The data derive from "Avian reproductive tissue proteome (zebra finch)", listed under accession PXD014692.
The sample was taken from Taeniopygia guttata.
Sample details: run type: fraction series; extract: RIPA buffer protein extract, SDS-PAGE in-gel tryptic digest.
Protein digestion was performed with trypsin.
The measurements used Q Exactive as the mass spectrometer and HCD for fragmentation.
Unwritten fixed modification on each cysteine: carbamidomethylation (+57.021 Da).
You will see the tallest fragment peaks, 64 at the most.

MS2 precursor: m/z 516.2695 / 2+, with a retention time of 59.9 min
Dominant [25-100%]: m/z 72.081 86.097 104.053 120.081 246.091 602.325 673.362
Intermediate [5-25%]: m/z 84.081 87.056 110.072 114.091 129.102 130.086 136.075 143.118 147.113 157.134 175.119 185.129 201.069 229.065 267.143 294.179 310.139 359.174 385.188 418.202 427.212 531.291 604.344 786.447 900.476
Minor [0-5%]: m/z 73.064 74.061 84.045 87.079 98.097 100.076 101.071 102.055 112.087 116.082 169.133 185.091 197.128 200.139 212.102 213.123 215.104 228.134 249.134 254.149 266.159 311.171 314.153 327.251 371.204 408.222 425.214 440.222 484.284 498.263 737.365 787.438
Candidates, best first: {"MNLAAIQDR": "almost certain, 99%"}
PTMs: none; Calculated mass: 1030.5230 Da; Explained intensity: 52%; Protein's organism: Taeniopygia guttata; Observed mass: 1030.524 Da
Ion assignments: 84.045 (imm Q-NH3), 86.097 (imm L/I), 87.056 (imm N), 101.071 (imm Q), 104.053 (imm M), 112.087 (imm R-NH3), 157.134 (internal-LA-CO), 175.119 (y1), 185.129 (internal-LA), 200.139 (internal-NL-CO), 228.134 (internal-NL), 229.065 (b2-NH3), 246.091 (b2), 359.174 (b3), 418.202 (y3), 531.291 (y4), 602.325 (y5), 673.362 (y6), 786.447 (y7)